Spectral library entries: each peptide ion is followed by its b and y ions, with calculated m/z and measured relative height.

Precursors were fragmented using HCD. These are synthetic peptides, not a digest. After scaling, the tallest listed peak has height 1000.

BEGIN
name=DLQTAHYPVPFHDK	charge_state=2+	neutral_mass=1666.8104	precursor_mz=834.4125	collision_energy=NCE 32
147.1128(160) [y1],
229.1183(110) [b2],
262.1397(250) [y2],
357.1768(60) [b3],
399.1987(300) [y3],
458.2245(60) [b4],
529.2617(40) [b5],
546.2671(30) [y4],
643.3198(1000) [y5],
656.3276(40) [y11 2+],
666.3206(420) [b6],
720.3569(50) [y12 2+],
761.3597(150) [b13 2+],
829.3839(560) [b7],
839.4410(710) [y7],
926.4366(30) [b8],
1002.5043(390) [y8],
1025.5051(350) [b9],
1139.5632(240) [y9],
1210.6003(170) [y10],
1269.6262(120) [b11],
1311.6481(40) [y11]
END

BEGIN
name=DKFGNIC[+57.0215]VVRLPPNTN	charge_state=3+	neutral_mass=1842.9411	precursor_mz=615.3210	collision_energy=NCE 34
133.0608(1000) [y1],
234.1084(410) [y2],
244.1292(320) [b2],
338.1767(30) [b6 2+],
348.1514(20) [y3],
391.1976(210) [b3],
418.1920(30) [b7 2+],
445.2041(90) [y4],
448.2191(60) [b4],
505.2931(30) [y9 2+],
542.2569(300) [y5],
562.2620(140) [b5],
595.3110(480) [b10 2+],
651.8530(450) [b11 2+],
655.3409(40) [y6],
675.3461(130) [b6],
700.3794(100) [b12 2+],
748.9058(50) [b13 2+],
800.9169(30) [y14 2+],
805.9272(310) [b14 2+],
811.4421(40) [y7],
835.3767(60) [b7],
856.4510(70) [b15 2+],
910.5105(60) [y8],
934.4451(40) [b8],
1009.5789(50) [y9],
1302.6987(40) [b11]
END

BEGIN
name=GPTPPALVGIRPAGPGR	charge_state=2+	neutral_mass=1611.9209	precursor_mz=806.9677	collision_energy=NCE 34
155.0815(100) [b2],
175.1190(130) [y1],
256.1292(100) [b3],
329.1932(20) [y3],
386.2146(20) [y4],
490.2934(20) [y10 2+],
554.3045(180) [y6],
630.8804(50) [y13 2+],
634.3559(30) [b7],
679.4068(1000) [y14 2+],
729.9306(50) [y15 2+],
733.4243(20) [b8],
778.4570(40) [y16 2+],
790.4457(20) [b9],
823.4897(30) [y8],
880.5112(50) [y9],
979.5796(30) [y10],
1059.6310(60) [b11],
1092.6637(10) [y11],
1260.7535(80) [y13],
1357.8063(50) [y14],
1438.8165(40) [b16],
1458.8540(20) [y15]
END